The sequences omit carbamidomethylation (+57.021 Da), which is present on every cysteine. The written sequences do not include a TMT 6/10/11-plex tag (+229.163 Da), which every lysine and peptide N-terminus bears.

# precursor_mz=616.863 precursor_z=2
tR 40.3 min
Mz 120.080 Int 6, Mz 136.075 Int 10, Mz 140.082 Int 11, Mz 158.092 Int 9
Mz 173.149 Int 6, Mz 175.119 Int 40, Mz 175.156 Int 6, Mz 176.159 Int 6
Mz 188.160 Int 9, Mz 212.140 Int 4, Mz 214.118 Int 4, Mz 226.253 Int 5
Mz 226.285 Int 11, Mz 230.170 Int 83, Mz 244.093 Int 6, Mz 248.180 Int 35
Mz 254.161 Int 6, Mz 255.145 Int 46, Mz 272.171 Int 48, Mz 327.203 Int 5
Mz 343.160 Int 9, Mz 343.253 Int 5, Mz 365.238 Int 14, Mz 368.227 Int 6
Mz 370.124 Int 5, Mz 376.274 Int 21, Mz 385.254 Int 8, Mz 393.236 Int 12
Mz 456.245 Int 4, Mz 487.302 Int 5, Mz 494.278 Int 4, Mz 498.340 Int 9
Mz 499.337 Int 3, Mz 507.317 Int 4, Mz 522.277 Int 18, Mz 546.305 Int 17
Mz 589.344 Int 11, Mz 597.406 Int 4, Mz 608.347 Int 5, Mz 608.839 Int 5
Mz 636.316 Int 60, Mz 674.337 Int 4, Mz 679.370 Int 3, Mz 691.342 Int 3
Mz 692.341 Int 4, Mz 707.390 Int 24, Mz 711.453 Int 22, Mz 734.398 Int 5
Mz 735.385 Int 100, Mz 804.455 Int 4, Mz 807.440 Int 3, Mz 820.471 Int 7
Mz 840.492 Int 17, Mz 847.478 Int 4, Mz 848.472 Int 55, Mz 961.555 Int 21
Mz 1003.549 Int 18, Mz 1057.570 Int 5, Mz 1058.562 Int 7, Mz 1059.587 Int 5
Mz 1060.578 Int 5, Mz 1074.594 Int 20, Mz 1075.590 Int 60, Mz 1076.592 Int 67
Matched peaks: Y immonium (136.075) | y(1)-NH3 (158.092) | y(1) (175.119) | internal NV (214.118) | intact tag (230.170) | internal EN (244.093) | y(2)-H2O (254.161) | y(2)-NH3 (255.145) | y(2) (272.171) | internal NVI (327.203) | internal ENV (343.160) | a(1) (365.238) | y(3)-NH3 (368.227) | y(3) (385.254) | b(1) (393.236) | internal ENVI (456.245) | a(2) (494.278) | y(4) (498.340) | b(2) (522.277) | y(5) (597.406) | parent-NH3++ (608.347) | b(3) (636.316) | a(4) (707.390) | y(6) (711.453) | b(4) (735.385) | a(5) (820.471) | y(7) (840.492) | b(5) (848.472) | b(6) (961.555)
Ranked matches:
1. YENVIIPR 99%
Elemental formula: C54[13C]4H94N13[15N]O15
Cleavages seen: 7 of 7
Source protein: E1A-binding protein p400 (EP400, Q96L91)
Residues the ladder does not order: none

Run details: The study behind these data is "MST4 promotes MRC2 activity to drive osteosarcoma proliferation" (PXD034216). Species of origin: Homo sapiens. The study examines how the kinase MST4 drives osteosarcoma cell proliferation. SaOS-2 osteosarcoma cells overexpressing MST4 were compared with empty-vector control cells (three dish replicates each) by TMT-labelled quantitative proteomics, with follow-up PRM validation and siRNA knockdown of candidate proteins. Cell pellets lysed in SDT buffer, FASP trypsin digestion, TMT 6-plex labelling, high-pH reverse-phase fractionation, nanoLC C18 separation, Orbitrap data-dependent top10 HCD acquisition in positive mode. Recorded for this sample: strain: SaOS-2; material: osteosarcoma cells; tmt mix: MST4 overexpression and empty vector control, three replicates each. The peptides come from proteins digested with trypsin. The mass spectrometer used was Orbitrap Fusion, with HCD as the fragmentation method.